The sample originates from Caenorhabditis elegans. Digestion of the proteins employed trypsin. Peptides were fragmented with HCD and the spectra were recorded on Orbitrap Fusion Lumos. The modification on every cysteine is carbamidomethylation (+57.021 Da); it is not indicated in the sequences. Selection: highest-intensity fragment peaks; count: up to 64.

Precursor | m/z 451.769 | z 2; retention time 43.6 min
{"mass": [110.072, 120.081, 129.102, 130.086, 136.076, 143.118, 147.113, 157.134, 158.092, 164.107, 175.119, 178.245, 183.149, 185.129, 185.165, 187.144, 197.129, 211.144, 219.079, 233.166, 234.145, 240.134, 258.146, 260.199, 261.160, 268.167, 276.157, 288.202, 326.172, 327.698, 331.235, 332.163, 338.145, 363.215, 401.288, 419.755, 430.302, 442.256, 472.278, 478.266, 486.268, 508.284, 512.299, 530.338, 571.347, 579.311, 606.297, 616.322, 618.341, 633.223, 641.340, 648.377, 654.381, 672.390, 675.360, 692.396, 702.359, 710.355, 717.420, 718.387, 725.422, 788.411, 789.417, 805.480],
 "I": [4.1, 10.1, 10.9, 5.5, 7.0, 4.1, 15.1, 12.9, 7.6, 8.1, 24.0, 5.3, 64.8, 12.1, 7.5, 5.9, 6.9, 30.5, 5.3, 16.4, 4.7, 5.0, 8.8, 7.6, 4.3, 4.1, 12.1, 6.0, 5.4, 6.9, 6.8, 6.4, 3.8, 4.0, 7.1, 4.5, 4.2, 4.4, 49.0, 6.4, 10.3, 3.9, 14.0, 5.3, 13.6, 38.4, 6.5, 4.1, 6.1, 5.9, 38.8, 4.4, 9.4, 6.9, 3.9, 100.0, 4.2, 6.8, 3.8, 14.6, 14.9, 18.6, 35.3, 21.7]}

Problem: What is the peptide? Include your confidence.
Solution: PIITTTTR
Match confidence: 0.98

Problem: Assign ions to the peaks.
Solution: 175.119 [y1], 478.266 [y4], 579.311 [y5], 692.396 [y6], 805.480 [y7], 211.144 [b2], 158.092 [y1-NH3], 183.149 [a2]

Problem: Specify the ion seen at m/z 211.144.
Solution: The ion observed at m/z 211.144 is b2. It represents the first 2 residues (PI), charge 1+.

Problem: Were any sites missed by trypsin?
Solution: No, none.